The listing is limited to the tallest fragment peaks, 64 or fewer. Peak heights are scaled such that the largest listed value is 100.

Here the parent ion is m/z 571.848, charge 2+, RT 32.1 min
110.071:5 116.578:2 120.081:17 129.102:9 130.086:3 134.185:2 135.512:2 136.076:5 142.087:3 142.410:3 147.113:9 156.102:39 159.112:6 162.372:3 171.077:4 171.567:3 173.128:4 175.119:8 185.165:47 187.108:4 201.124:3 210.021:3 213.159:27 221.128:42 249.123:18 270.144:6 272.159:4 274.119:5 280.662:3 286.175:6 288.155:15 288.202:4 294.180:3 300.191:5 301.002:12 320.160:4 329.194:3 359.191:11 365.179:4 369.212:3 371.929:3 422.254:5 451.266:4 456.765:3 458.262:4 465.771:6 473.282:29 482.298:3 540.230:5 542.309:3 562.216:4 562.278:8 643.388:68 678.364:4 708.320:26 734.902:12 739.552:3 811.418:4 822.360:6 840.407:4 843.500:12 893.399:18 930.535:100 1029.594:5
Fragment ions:
m/z 159.112: int(VS-CO)
m/z 175.119: y1
m/z 185.165: a2
m/z 187.108: int(VS)
m/z 213.159: b2
m/z 270.144: int(SK[Lactyl]-H2O)
m/z 272.159: int(K[Lactyl]A)
m/z 286.175: b5²⁺
m/z 288.155: int(SK[Lactyl])
m/z 288.202: y2
m/z 300.191: b3
m/z 359.191: int(SK[Lactyl]A)
m/z 422.254: y7²⁺
m/z 456.765: y8-H2O²⁺
m/z 458.262: int(VSK[Lactyl]A)
m/z 465.771: y8²⁺
m/z 473.282: y4
m/z 482.298: b4-H2O
m/z 643.388: y6
m/z 843.500: y7
m/z 930.535: y8
m/z 1029.594: y9
Top candidate: IVSK[Lactyl]AVGQIR
Certainty: 90%
Mods: lactylation on K4
Molecular formula: C50H91N15O15
Calculated mass: 1141.6819 Da
Intensity explained: 54%
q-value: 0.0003
Measured neutral mass: 1141.681 Da
Order taken from the database: G7-Q8

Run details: The sample was sourced from Frankliniella sp. BIOUG14947-G11. Survey of lysine lactylation across the proteome of the western flower thrips, a vector of plant viruses. Whole thrips proteins were digested and lactylated peptides were enriched with an anti-lactyllysine antibody; there are no experimental groups. The sample: material: whole insect; extract: anti-lactyllysine immunoaffinity enrichment. The proteins were cleaved with trypsin. Instrument: Q Exactive HF (fragmentation by HCD).